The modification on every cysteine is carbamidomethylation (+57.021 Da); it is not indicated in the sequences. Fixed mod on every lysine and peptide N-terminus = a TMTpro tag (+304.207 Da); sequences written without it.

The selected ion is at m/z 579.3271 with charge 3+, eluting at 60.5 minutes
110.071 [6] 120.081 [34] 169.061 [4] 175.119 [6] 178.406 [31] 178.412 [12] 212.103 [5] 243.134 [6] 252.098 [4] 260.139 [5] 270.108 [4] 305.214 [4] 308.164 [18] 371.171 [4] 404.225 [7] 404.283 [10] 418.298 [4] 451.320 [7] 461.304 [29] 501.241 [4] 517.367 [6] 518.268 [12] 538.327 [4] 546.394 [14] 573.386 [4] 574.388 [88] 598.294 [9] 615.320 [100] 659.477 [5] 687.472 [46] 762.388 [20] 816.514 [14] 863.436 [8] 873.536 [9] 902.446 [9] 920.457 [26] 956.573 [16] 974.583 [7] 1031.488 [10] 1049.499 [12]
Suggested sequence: VGLLEGTFPNTGAR
Confidence: 99%
Mods: only the fixed ones | Elemental formula: C71[13C]7H127N19[15N]2O23 | Error: +0.3 ppm | Share of listed intensity explained: 85% | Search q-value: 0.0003 | Protein: Protein transport protein Sec23B (SEC23B, Q15437) | Location: 274-287 | Taxon: Homo sapiens | Measured neutral mass: 1734.959 Da | Order not shown by the fragments: T11-A13
Annotation: 120.081: immonium F, 175.119: y_1, 212.103: int PN, 243.134: int LE, 305.214: cleaved tag, 308.164: y_6++, 404.225: y_4, 404.283: b_1, 461.304: b_2, 501.241: y_5-NH3, 518.268: y_5, 546.394: a_3, 574.388: b_3, 598.294: y_6-NH3, 615.320: y_6, 659.477: a_4, 687.472: b_4, 762.388: y_7, 816.514: b_5, 863.436: y_8, 873.536: b_6, 902.446: y_9-H2O, 920.457: y_9, 956.573: b_7-H2O, 974.583: b_7, 1031.488: y_10-H2O, 1049.499: y_10

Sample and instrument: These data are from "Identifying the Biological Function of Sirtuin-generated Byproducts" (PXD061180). The sample was taken from Homo sapiens. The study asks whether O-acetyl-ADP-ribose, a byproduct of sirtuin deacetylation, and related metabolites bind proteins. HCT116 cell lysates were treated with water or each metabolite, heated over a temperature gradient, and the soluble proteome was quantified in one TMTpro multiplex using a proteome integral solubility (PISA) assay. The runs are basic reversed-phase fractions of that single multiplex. The sample: strain: HCT116; material: cell lysate; extract: soluble fraction after 48-58 °C heat gradient; multiplexed treatments: water control, O-acetyl-ADP-ribose, ADP-ribose, nicotinamide, NAD, AMP (1 mM each). Cleaved with trypsin. The instrument in this experiment was Orbitrap Fusion Lumos; ions were fragmented by HCD.